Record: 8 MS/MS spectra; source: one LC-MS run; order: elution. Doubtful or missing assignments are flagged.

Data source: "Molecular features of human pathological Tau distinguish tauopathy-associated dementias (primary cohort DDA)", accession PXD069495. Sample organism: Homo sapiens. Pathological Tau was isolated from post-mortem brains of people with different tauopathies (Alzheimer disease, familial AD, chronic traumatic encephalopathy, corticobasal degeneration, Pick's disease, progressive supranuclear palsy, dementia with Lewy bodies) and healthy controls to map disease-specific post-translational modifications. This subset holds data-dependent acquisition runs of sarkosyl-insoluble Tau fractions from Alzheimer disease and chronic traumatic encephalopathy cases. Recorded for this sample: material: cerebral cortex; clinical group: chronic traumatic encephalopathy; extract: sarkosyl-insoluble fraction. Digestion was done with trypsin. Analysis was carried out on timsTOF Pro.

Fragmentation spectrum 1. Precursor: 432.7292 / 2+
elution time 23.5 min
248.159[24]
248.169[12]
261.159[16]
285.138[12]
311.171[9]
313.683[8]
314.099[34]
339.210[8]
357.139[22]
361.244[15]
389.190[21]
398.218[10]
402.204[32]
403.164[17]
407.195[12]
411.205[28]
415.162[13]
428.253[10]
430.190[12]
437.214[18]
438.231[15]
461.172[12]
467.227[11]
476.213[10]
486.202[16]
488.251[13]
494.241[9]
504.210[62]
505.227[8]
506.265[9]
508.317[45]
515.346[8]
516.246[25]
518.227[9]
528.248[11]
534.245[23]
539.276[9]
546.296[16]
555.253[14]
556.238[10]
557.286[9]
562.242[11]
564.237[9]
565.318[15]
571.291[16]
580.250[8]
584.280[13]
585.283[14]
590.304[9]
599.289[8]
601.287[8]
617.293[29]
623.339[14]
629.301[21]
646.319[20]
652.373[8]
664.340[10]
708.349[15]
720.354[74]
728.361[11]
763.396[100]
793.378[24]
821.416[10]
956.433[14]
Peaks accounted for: 248.159 = y2 +TK; 361.244 = y3 +I; 508.317 = y4 +F; 623.339 = y5 +D; 763.396 = y7 +AS(-18.01); 357.139 = b4; 504.210 = b5 +F; 617.293 = b6 +I; 486.202 = b5-H2O; 599.289 = b6-H2O; 476.213 = a5
Top candidate: TAS(-18.01)DFITK
Confidence: more likely than not, 75%
Next best: T(-18.01)ASDFITK [less likely, 5%]; anything else [less likely, 20%]
The peaks do not settle the modification site.

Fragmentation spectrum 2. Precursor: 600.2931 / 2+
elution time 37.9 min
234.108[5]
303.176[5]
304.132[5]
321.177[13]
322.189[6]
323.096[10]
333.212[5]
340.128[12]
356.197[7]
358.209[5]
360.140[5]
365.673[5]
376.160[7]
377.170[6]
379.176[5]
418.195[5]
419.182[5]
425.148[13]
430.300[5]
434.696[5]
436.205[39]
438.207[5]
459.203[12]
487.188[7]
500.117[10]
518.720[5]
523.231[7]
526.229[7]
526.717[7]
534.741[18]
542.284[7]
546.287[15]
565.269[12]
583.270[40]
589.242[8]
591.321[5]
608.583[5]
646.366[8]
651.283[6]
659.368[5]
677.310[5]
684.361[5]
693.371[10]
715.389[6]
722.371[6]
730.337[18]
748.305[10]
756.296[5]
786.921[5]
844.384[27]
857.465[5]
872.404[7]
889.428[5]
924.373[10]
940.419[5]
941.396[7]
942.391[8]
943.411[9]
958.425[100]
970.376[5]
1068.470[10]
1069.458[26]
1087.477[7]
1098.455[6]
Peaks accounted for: 321.177 = y3 +SSK; 436.205 = y4 +D; 583.270 = y5 +F; 730.337 = y6 +F; 365.673 = y6^2; 844.384 = y7 +N; 958.425 = y8 +N; 356.197 = b3 +IQN; 418.195 = y4-H2O; 419.182 = y4-NH3; 565.269 = y5-H2O; 940.419 = y8-H2O; 941.396 = y8-NH3; 1068.470 = y9-H2O; 1069.458 = y9-NH3; 534.741 = y9-H2O^2; 376.160 = int NNF; 523.231 = int NNFF
Top candidate: IQNNFFDSSK
Confidence: almost certain, 99%

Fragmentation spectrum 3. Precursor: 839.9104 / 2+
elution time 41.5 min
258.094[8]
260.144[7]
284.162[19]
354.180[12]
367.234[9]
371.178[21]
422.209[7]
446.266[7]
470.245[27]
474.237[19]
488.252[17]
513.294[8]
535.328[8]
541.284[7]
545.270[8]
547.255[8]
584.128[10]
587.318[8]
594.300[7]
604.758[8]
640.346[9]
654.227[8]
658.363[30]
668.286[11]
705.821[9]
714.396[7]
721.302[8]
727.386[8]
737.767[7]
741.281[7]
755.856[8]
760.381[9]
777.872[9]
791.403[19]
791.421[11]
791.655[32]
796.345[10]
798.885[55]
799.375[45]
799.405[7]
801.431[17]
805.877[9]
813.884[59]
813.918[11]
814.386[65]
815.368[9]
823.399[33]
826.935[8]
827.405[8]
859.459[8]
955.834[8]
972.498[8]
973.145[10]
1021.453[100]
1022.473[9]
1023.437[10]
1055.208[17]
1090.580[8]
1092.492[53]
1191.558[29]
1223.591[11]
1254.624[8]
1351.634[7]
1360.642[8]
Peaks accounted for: 668.286 = y5; 796.345 = y6 +Q; 1021.453 = y8 +PQ; 1092.492 = y9 +A; 1191.558 = y10 +V; 488.252 = b4; 587.318 = b5 +V; 658.363 = b6 +A; 371.178 = b3-H2O; 470.245 = b4-H2O; 640.346 = b6-H2O; 260.144 = a2; 354.180 = int PQQ; 367.234 = int VVAP; 474.237 = int C(+71.04)TVV
Top candidate: IC(+71.04)TVVAPQQTMC(+71.04)SR
Confidence: highly likely, 90%

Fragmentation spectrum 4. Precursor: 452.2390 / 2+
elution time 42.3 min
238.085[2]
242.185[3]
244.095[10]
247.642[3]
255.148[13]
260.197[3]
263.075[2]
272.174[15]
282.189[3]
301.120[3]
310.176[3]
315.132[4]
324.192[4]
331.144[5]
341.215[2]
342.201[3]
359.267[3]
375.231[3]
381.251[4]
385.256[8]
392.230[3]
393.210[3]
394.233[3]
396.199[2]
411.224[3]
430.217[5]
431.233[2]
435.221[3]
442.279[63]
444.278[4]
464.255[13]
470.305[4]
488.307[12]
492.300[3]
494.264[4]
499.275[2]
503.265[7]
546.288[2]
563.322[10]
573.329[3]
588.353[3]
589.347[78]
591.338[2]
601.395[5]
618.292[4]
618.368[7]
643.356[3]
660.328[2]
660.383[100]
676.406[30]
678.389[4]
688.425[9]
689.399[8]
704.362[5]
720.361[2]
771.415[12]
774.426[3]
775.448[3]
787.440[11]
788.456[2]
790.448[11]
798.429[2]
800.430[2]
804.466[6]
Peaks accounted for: 272.174 = y2 +PR; 385.256 = y3 +L; 442.279 = y4 +G; 589.347 = y5 +F; 660.383 = y6 +A; 788.456 = y7 +Q; 244.095 = b2 +DQ; 315.132 = b3 +A; 255.148 = y2-NH3; 643.356 = y6-NH3; 771.415 = y7-NH3
Top candidate: DQAFGLPR
Confidence: almost certain, 99%

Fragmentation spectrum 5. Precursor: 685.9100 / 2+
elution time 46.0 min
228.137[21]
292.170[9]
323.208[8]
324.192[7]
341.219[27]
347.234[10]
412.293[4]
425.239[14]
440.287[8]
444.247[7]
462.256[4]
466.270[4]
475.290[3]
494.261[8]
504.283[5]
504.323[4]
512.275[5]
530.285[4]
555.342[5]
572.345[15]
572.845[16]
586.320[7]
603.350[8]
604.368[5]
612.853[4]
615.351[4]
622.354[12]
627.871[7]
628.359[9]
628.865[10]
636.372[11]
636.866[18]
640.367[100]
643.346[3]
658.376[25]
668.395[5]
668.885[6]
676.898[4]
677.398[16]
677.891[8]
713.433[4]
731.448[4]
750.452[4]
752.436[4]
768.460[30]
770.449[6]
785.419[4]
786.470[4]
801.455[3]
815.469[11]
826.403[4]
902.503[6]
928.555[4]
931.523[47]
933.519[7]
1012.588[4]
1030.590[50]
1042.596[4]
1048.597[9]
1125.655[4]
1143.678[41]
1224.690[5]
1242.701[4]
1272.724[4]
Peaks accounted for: 444.247 = y4; 640.367 = y6 +PV; 768.460 = y7 +K; 931.523 = y8 +Y; 466.270 = y8^2; 1030.590 = y9 +V; 1143.678 = y10 +I; 572.345 = y10^2; 636.372 = y11^2 +Q; 228.137 = b2 +VQ; 341.219 = b3 +I; 440.287 = b4 +V; 603.350 = b5 +Y; 731.448 = b6 +K; 1042.596 = b9 +PVD; 1224.690 = b11 +LS(-18.01); 612.853 = b11^2; 622.354 = y6-H2O; 750.452 = y7-H2O; 1012.588 = y9-H2O; 1125.655 = y10-H2O; 323.208 = b3-H2O; 324.192 = b3-NH3; 586.320 = b5-NH3; 713.433 = b6-H2O; 412.293 = a4; 676.898 = parent-H2O^2; 677.398 = parent-NH3^2; 425.239 = int PVDL; 494.261 = int PVDLS(-18.01); 504.283 = int QIVY; 572.845 = y10^2 iso1
Top candidate: VQIVYKPVDLS(-18.01)K
Confidence: about even, 60%
Next best: VQIVYKPVD(-18.01)LSK [less likely, 25%]; anything else [less likely, 15%]
The peaks do not settle the modification site.

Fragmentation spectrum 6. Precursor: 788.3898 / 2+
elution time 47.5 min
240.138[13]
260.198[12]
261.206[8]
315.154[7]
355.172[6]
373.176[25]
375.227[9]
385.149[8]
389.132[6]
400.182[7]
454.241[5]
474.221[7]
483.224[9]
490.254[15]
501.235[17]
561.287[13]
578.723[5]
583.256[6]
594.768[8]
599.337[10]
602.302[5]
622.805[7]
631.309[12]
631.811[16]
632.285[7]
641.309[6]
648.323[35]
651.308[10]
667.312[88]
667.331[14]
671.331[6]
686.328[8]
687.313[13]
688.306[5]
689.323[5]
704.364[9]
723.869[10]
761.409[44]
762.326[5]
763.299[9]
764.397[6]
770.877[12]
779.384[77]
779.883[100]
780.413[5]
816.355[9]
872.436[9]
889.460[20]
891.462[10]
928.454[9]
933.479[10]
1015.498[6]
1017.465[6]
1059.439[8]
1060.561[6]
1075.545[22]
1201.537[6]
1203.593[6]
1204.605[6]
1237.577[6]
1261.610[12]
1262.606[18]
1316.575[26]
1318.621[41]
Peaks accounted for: 260.198 = y2 +LK; 375.227 = y3 +D; 490.254 = y4 +D; 561.287 = y5 +A; 648.323 = y6 +S; 761.409 = y7 +L; 889.460 = y8 +Q; 1075.545 = y9 +W; 1203.593 = y10 +Q; 602.302 = y10^2; 1318.621 = y11 +N(+0.98); 723.869 = y12^2 +K; 373.176 = b3 +EKN(+0.98); 501.235 = b4 +Q; 687.313 = b5 +W; 928.454 = b7 +QL; 1015.498 = b8 +S; 1201.537 = b10 +AD; 1316.575 = b11 +D; 631.309 = y6-NH3; 872.436 = y8-NH3; 651.308 = y11-NH3^2; 240.138 = b2-H2O; 483.224 = b4-H2O; 779.384 = parent-H2O^2; 779.883 = parent-NH3^2; 389.132 = int SADD; 1204.605 = y10 iso1
Top candidate: EKN(+0.98)QWQLSADDLK
Confidence: almost certain, 98%

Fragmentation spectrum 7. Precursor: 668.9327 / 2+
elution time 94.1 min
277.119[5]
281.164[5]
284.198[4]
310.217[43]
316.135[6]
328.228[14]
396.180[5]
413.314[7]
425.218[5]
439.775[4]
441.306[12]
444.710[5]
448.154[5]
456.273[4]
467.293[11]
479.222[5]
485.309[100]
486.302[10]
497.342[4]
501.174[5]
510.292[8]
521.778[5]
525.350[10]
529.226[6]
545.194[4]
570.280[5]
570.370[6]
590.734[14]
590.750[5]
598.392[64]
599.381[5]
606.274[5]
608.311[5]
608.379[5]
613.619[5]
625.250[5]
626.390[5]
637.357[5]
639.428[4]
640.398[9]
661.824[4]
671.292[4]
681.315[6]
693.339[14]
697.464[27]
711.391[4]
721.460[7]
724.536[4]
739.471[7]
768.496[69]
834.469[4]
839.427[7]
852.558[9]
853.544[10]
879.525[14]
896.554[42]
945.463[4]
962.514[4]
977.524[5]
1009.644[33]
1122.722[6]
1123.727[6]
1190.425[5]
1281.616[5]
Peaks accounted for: 485.309 = y4; 598.392 = y5 +L; 697.464 = y6 +V; 768.496 = y7 +A; 896.554 = y8 +Q; 1009.644 = y9 +L; 1122.722 = y10 +L; 328.228 = b3 +LTL; 441.306 = b4 +L; 640.398 = b6 +QA; 739.471 = b7 +V; 852.558 = b8 +L; 879.525 = y8-NH3; 310.217 = b3-H2O; 721.460 = b7-H2O; 413.314 = a4; 284.198 = int AVL; 1123.727 = y10 iso1
Top candidate: LTLLQAVLPQIK
Confidence: almost certain, 99%

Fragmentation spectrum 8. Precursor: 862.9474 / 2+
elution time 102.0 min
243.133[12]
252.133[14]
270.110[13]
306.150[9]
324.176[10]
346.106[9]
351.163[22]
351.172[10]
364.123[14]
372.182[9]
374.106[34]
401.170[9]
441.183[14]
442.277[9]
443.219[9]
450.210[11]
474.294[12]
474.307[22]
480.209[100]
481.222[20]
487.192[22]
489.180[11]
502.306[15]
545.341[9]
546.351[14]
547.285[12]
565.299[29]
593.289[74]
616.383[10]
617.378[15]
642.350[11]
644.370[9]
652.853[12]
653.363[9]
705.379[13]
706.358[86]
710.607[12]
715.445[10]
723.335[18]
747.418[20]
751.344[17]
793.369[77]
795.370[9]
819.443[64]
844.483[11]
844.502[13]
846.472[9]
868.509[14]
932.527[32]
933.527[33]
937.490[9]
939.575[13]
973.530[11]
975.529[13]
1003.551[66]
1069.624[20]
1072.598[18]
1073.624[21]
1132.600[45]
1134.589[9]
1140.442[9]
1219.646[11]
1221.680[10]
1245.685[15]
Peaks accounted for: 502.306 = y4; 706.358 = y6 +GM(+15.99); 819.443 = y7 +L; 932.527 = y8 +L; 1003.551 = y9 +A; 1132.600 = y10 +E; 1245.685 = y11 +I; 351.163 = b4; 480.209 = b5 +E; 593.289 = b6 +I; 793.369 = b8 +EA; 252.133 = a3; 565.299 = a6; 243.133 = int EI; 933.527 = y8 iso1
Top candidate: (-18.01)-EPAAEIEALLGM(+15.99)DLVR
Confidence: more likely than not, 75%
Next best: anything else [less likely, 25%]